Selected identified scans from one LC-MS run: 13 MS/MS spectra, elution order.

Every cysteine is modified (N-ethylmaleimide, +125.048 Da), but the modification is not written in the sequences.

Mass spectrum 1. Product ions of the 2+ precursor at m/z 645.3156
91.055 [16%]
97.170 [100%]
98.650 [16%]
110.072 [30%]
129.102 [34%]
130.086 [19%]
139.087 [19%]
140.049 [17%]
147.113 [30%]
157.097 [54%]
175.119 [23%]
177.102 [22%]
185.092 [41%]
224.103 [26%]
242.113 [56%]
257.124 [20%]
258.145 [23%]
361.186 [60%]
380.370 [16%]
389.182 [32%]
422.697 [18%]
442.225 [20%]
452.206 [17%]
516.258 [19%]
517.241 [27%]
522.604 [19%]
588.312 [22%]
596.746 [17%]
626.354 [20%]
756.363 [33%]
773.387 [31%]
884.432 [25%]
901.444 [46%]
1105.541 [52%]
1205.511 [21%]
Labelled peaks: 147.11 is y1 +K, 588.31 is y5, 773.39 is y7 +QG, 901.44 is y8 +Q, 1105.54 is y10 +GF, 185.09 is b2 +[+26.0157]-AS, 242.11 is b3 +G, 389.18 is b4 +F, 517.24 is b5 +Q, 129.10 is y1-18, 130.09 is y1-17, 258.15 is y2-17, 756.36 is y7-17, 884.43 is y8-17, 224.10 is b3-18, 157.10 is a2, 361.19 is a4, 257.12 is internal QQ
Sequence: [+26.0157]-ASGFQQGGQQQK (prob. 85%) or anything else (prob. 15%)
Bonds covered: 6 of 11

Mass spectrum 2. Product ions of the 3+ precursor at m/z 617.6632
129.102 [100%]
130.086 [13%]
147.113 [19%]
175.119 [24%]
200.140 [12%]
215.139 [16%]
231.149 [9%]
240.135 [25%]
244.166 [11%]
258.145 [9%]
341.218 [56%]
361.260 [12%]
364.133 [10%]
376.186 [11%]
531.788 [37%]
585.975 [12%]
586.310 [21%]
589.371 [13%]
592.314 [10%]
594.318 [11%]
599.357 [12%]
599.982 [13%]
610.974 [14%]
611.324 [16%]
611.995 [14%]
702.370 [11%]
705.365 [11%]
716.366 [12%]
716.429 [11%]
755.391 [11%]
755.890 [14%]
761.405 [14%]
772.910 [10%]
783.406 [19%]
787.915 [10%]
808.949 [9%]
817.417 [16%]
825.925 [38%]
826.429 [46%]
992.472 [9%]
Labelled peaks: 147.11 is y1 +K, 244.17 is y2 +P, 341.22 is y3 +P, 761.41 is y14^2+, 825.93 is y15^2+ +E, 200.14 is b2 +AK, 755.39 is b14^2+, 129.10 is y1-18, 130.09 is y1-17, 817.42 is y15-17^2+, 611.32 is prec-18^3+, 755.89 is b14^2+ isotope, 826.43 is y15^2+ isotope
Sequence: AKENLERDGPNALTPPK via the M+1 peak (prob. 90%)
Molecular formula: C79H132N24O27; Bonds covered: 5 of 16

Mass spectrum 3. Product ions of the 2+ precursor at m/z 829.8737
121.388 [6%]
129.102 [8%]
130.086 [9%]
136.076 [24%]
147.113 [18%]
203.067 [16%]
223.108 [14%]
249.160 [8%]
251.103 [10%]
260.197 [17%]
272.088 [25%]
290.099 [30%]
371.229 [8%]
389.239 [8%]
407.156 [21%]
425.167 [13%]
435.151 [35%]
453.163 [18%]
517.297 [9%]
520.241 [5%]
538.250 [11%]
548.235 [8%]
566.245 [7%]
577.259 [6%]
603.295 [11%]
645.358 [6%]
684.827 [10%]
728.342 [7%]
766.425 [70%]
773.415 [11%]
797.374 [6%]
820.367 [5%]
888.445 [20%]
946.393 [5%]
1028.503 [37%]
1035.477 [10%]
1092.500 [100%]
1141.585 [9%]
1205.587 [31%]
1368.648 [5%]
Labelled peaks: 147.11 is y1 +K, 260.20 is y2 +L, 389.24 is y3 +E, 517.30 is y4 +Q, 645.36 is y5 +Q, 773.42 is y6 +Q, 888.45 is y7 +D, 1035.48 is y8 +M[+15.9949], 1092.50 is y9 +G, 1205.59 is y10 +L, 603.30 is y10^2+, 1368.65 is y11 +Y, 684.83 is y11^2+, 728.34 is y12^2+ +S, 203.07 is b2 +SD, 290.10 is b3 +S, 453.16 is b4 +Y, 566.25 is b5 +L, 129.10 is y1-18, 130.09 is y1-17, 371.23 is y3-18, 1028.50 is y9-64, 1141.59 is y10-64, 272.09 is b3-18, 435.15 is b4-18, 548.24 is b5-18, 425.17 is a4, 538.25 is a5, 797.37 is prec-64^2+, 820.37 is prec-18^2+, 223.11 is internal SY-28, 251.10 is internal SY, 136.08 is imm Y
Sequence: SDSYLGM[+15.9949]DQQQELK via the M+1 peak (prob. 99%)
Molecular formula: C68H108N18O28S; Bonds covered: 12 of 13

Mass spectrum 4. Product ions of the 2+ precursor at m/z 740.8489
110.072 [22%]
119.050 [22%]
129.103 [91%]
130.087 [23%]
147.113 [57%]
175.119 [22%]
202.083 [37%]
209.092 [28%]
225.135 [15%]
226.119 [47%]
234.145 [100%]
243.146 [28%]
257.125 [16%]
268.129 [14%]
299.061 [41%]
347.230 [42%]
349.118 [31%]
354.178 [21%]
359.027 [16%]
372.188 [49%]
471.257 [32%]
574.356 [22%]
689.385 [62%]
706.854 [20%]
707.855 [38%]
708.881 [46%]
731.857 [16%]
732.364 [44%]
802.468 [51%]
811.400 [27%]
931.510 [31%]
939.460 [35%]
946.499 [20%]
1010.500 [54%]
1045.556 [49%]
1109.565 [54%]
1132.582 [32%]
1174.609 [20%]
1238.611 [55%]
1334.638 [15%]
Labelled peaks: 147.11 is y1 +K, 234.15 is y2 +S, 347.23 is y3 +I, 574.36 is y5 +NI, 689.39 is y6 +N[+0.9840], 802.47 is y7 +L, 931.51 is y8 +E, 1045.56 is y9 +N, 1132.58 is y10 +S, 202.08 is b3 +SGG, 349.12 is b4 +M[+15.9949], 129.10 is y1-18, 130.09 is y1-17
Sequence: SGGM[+15.9949]SNELN[+0.9840]NIISK (prob. 95%)
Molecular formula: C59H101N17O25S; Bonds covered: 10 of 13

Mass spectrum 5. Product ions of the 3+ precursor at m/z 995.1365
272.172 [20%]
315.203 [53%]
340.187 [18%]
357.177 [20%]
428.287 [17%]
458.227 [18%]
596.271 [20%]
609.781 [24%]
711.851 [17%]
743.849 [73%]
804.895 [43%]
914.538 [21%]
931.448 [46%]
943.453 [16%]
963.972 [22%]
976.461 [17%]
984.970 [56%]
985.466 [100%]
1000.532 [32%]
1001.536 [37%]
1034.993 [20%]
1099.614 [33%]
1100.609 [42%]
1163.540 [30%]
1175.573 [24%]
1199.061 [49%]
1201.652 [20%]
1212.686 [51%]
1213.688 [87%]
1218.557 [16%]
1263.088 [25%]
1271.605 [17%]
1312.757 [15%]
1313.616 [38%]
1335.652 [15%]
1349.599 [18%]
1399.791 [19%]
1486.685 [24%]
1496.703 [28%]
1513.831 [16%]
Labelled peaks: 596.27 is y6, 943.45 is y9 +AYI, 1486.69 is y14, 743.85 is y14^2+, 1034.99 is y19^2+, 1163.54 is y21^2+ +EQ, 1199.06 is y22^2+ +A, 1263.09 is y23^2+ +Q, 1313.62 is y24^2+ +T, 357.18 is b3 +DLQ, 458.23 is b4 +T, 1271.61 is b11, 1496.70 is b13 +PQ, 711.85 is y14-64^2+
Sequence: DLQTQAEQSNRPQPPFSDAYISGM[+15.9949]SAK via the M+1 peak (prob. 90%)
Molecular formula: C126H196N36O46S; Bonds covered: 9 of 26

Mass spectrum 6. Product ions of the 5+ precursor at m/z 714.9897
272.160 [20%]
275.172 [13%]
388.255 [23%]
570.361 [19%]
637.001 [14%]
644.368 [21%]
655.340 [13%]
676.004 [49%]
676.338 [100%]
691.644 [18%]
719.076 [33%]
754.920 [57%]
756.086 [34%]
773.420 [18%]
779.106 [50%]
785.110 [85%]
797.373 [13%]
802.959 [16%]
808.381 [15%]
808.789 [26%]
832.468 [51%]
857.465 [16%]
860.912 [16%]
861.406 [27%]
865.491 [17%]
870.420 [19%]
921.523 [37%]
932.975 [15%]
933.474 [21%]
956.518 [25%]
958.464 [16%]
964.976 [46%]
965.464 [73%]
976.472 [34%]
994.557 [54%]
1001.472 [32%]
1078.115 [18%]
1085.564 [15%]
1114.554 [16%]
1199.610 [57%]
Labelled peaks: 570.36 is y5, 994.56 is y9, 754.92 is y14^2+, 1078.12 is y20^2+, 719.08 is y20^3+, 785.11 is y22^3+ +PT, 808.79 is y23^3+ +A, 832.47 is y24^3+ +A, 865.49 is y25^3+ +V, 921.52 is y27^3+ +PA, 272.16 is b3 +SAL, 808.38 is b9, 976.47 is b11 +PA, 958.46 is b11-18, 1199.61 is b14-18
Sequence: SALSFGTGSPAVAAPTPKPNPLSAVEKPTPEPTKPK via the M+1 peak (prob. 90%)
Molecular formula: C161H261N41O50; Bonds covered: 10 of 35

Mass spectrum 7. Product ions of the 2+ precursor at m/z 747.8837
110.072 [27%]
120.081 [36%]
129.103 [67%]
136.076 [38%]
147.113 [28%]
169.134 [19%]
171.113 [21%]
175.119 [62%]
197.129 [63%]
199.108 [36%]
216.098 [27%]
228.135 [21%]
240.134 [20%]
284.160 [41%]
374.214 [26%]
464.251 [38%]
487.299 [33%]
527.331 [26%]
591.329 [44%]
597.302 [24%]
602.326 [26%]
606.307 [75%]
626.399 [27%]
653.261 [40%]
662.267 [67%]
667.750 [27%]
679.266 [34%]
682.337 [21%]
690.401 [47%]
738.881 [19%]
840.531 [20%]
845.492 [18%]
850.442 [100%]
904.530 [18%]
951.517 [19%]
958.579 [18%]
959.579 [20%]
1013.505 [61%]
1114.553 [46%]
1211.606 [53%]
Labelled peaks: 175.12 is y1 +R, 374.21 is y3 +AQ, 487.30 is y4 +L, 602.33 is y5 +D, 850.44 is y7 +TF, 1013.51 is y8 +Y, 1114.55 is y9 +T, 1211.61 is y10 +P, 606.31 is y10^2+, 197.13 is b2 +[+26.0157]-LG, 284.16 is b3 +S, 597.30 is y10-18^2+, 464.25 is b5-18, 169.13 is a2, 738.88 is prec-18^2+, 171.11 is internal PT-28, 199.11 is internal PT, 120.08 is imm F, 136.08 is imm Y
Sequence: [+26.0157]-LGSPTYTFDLAQR (prob. 85%) or anything else (prob. 15%)
Bonds covered: 9 of 12

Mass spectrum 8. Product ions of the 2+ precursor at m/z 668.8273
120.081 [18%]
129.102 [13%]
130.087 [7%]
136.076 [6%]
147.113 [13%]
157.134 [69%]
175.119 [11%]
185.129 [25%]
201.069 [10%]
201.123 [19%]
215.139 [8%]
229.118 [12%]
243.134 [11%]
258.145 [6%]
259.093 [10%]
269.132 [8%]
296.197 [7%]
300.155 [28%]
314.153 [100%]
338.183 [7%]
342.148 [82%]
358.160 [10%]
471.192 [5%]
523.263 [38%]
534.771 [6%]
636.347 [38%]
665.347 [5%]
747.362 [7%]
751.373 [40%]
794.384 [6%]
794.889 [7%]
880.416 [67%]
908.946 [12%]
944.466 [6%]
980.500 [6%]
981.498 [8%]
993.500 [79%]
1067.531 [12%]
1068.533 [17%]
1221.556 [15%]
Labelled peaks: 175.12 is y1 +R, 338.18 is y2 +Y, 523.26 is y4 +GQ, 636.35 is y5 +L, 751.37 is y6 +D, 880.42 is y7 +E, 993.50 is y8 +I, 1221.56 is y9 +C, 342.15 is b2 +LC, 314.15 is a2, 201.12 is internal DL-28, 215.14 is internal IE-28, 229.12 is internal DL, 243.13 is internal IE, 358.16 is internal IED, 471.19 is internal CIE, 136.08 is imm Y
Sequence: LCIEDLGQYR via the M+2 peak (prob. 99%)
Molecular formula: C58H91N15O19S; Bonds covered: 8 of 9

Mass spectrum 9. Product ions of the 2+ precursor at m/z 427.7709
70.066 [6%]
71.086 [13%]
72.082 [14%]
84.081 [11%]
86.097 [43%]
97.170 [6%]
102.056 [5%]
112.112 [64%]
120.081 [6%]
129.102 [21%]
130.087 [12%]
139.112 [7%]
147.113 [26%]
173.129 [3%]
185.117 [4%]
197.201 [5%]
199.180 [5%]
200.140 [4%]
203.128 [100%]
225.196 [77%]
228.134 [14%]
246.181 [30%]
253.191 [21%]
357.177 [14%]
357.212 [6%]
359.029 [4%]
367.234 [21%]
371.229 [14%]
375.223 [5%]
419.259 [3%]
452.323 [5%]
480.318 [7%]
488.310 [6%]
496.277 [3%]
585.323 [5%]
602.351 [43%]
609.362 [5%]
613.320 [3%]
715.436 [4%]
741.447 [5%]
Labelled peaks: 147.11 is y1 +K, 246.18 is y2 +V, 375.22 is y3 +E, 488.31 is y4 +L, 602.35 is y5 +N, 715.44 is y6 +L, 253.19 is b2 +[+26.0157]-LL, 367.23 is b3 +N, 480.32 is b4 +L, 609.36 is b5 +E, 129.10 is y1-18, 130.09 is y1-17, 357.21 is y3-18, 585.32 is y5-17, 112.11 is a1, 225.20 is a2, 452.32 is a4, 419.26 is prec-17^2+, 200.14 is internal LN-28, 228.13 is internal LN, 357.18 is internal NLE, 72.08 is imm V, 84.08 is imm K-17, 86.10 is imm L/I, 102.06 is imm E
Sequence: [+26.0157]-LLNLEVK (prob. 85%) or anything else (prob. 15%)
Bonds covered: 6 of 6

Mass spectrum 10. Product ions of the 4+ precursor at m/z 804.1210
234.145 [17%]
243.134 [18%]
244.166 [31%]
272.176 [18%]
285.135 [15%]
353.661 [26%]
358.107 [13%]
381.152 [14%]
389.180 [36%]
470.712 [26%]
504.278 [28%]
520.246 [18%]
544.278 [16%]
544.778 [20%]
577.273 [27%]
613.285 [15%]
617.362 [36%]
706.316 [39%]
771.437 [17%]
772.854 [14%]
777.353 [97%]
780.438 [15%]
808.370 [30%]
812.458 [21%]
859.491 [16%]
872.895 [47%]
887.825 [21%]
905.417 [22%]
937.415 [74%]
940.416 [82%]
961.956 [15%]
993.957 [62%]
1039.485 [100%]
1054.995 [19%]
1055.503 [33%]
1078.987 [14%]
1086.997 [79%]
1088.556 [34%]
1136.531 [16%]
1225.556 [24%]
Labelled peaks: 234.15 is y2 +SK, 780.44 is y6, 772.85 is y13^2+, 808.37 is y14^2+ +A, 872.90 is y15^2+ +E, 937.42 is y16^2+ +E, 993.96 is y17^2+ +L, 1087.00 is y18^2+ +W, 1136.53 is y19^2+ +V, 381.15 is b4, 577.27 is b6 +PV, 706.32 is b7 +E, 353.66 is b7^2+, 777.35 is b8 +A, 389.18 is b8^2+, 940.42 is b9 +Y, 470.71 is b9^2+, 1039.49 is b10 +V, 520.25 is b10^2+, 1225.56 is b11 +W, 613.29 is b11^2+, 905.42 is y16-64^2+, 961.96 is y17-64^2+, 1055.00 is y18-64^2+, 243.13 is internal LE, 1055.50 is y18-64^2+ isotope
Sequence: HAGDPVEAYVWLEEAQSM[+15.9949]DTADRYINSK via the M+2 peak (prob. 90%)
Molecular formula: C139H207N37O49S; Bonds covered: 13 of 27

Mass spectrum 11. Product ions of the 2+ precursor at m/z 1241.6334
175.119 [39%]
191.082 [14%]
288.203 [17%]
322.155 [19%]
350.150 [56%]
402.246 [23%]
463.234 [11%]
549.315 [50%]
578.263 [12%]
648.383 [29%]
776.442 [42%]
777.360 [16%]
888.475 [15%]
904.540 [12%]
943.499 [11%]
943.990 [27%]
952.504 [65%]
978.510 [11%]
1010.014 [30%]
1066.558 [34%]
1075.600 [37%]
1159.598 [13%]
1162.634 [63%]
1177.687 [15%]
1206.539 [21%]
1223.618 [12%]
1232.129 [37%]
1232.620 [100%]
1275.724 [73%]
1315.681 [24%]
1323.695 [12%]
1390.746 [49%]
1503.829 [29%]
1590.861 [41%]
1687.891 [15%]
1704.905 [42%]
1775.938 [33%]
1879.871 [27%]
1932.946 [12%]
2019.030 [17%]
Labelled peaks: 175.12 is y1 +R, 288.20 is y2 +L, 402.25 is y3 +N, 549.32 is y4 +F, 648.38 is y5 +V, 776.44 is y6 +Q, 904.54 is y7 +K, 1075.60 is y9 +GN, 1162.63 is y10 +S, 1275.72 is y11 +L, 1390.75 is y12 +D, 1503.83 is y13 +L, 1590.86 is y14 +S, 1704.91 is y15 +N, 1775.94 is y16 +A, 888.48 is y16^2+, 952.50 is y17^2+ +Q, 2019.03 is y18 +D, 1010.01 is y18^2+, 1066.56 is y19^2+ +L, 1159.60 is y20^2+ +W, 350.15 is b2 +YW, 463.23 is b3 +L, 578.26 is b4 +D, 777.36 is b6 +QA, 1206.54 is b10, 1932.95 is b17, 1687.89 is y15-17, 943.50 is y17-18^2+, 943.99 is y17-17^2+, 322.16 is a2, 1232.13 is prec-18^2+, 1232.62 is prec-17^2+
Sequence: YWLDQANSLDLSGNKQVFNLR via the M+1 peak (prob. 99%)
Molecular formula: C111H169N31O34; Bonds covered: 19 of 20

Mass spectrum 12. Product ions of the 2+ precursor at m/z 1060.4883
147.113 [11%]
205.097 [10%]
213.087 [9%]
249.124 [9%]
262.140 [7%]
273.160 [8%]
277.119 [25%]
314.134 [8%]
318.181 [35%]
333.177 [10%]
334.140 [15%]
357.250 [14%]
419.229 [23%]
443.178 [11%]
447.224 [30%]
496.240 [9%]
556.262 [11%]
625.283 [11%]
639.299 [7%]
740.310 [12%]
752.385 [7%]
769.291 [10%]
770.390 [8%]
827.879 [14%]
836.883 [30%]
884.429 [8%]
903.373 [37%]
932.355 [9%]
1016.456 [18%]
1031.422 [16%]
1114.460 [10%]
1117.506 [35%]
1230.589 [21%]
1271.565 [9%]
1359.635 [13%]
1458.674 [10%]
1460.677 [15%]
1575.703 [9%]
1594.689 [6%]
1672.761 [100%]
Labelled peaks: 147.11 is y1 +K, 262.14 is y2 +D, 333.18 is y3 +A, 496.24 is y4 +Y, 625.28 is y5 +E, 740.31 is y6 +D, 903.37 is y7 +Y, 1016.46 is y8 +I, 1117.51 is y9 +T, 1230.59 is y10 +L, 1359.64 is y11 +E, 1460.68 is y12 +T, 1575.70 is y13 +D, 1672.76 is y14 +P, 836.88 is y14^2+, 318.18 is b3 +LGF, 447.22 is b4 +E, 827.88 is y14-18^2+, 419.23 is a4, 205.10 is internal GF, 213.09 is internal PD, 249.12 is internal FE-28, 277.12 is internal FE, 314.13 is internal PDT, 334.14 is internal GFE, 443.18 is internal EPDT, 556.26 is internal PDTEL
Sequence: LGFEPDTELTIYDEYADK via the M+1 peak (prob. 99%)
Molecular formula: C96H139N19O35; Bonds covered: 15 of 17

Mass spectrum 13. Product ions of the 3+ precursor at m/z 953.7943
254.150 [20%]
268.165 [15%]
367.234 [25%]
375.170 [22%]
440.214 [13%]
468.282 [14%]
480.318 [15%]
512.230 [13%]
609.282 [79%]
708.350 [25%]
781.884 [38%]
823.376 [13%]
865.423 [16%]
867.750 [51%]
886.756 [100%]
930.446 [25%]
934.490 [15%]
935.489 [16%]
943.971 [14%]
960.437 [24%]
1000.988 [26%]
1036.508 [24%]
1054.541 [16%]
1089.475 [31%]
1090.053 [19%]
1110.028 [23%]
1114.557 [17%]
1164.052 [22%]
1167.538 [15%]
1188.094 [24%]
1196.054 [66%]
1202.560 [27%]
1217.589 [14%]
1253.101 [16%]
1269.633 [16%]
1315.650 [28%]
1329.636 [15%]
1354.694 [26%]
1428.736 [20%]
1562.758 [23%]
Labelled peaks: 375.17 is y2 +CK, 512.23 is y3 +H, 609.28 is y4 +P, 708.35 is y5 +V, 823.38 is y6 +D, 960.44 is y7 +H, 1089.48 is y8 +E, 1202.56 is y9 +L, 1315.65 is y10 +L, 1428.74 is y11 +I, 1000.99 is y16^2+, 1036.51 is y17^2+ +A, 1110.03 is y18^2+ +M[+15.9949], 1167.54 is y19^2+ +D, 1196.05 is y20^2+ +G, 867.75 is y22^3+ +PL, 1329.64 is y23^2+ +G, 886.76 is y23^3+, 468.28 is b5, 1164.05 is y20-64^2+, 268.17 is internal LGP
Sequence: SLGPLGDM[+15.9949]ATENEVILLEHDVPHCK via the M+1 peak (prob. 99%)
Molecular formula: C123H196N32O42S2; Bonds covered: 17 of 24

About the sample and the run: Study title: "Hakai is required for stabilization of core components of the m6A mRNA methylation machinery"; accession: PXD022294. This one is from Drosophila melanogaster. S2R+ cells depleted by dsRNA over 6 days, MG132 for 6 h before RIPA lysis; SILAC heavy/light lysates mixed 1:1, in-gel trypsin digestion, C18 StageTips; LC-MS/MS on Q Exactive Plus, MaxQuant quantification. The sample: strain: S2R+; material: cells; genotype: control knockdown (lacZ dsRNA). Proteins were cut into peptides with trypsin. Acquisition: HCD on Q Exactive Plus.